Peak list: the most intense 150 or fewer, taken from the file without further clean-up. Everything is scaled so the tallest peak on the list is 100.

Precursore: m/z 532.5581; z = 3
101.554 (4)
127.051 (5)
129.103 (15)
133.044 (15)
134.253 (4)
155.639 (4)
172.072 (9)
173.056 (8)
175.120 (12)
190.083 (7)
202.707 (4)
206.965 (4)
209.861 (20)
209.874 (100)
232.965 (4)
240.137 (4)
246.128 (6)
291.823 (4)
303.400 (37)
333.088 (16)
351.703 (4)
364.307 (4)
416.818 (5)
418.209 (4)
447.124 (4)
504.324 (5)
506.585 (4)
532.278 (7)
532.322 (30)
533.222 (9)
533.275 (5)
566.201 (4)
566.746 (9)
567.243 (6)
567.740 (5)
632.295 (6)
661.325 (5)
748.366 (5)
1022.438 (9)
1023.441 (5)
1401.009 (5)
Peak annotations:
ion	m/z
y1	175.120
y3	418.209
y5	661.325
y6	748.366
y8	1022.438
y10(2+)	632.295
b2	173.056
b3	333.088
y9-18(2+)	566.746
imm(C(cam))	133.044
y9-18(2+) iso1	567.243
y9-18(2+) iso2	567.740
y8 iso1	1023.441
Rank 1: DGC(+57.02)IQC(+57.02)NSKDNER [99%]
Mods: carbamidomethylation on C3 and carbamidomethylation on C6
Chemical formula: C59H98N22O26S2
Error: +3.8 ppm
Intensity explained: 25%
Cleavages seen: 7 of 12
Precursor neutral mass: 1594.652 Da
Cleavage: one end was not made by the enzyme
Order taken from the database: D1-G2, I4-Q5, C6-N7, K9-D10, N11-E12

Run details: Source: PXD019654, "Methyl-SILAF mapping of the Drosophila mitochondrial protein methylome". Sampled organism(s): Drosophila melanogaster. The digestion used trypsin. How were the ions fragmented? By HCD.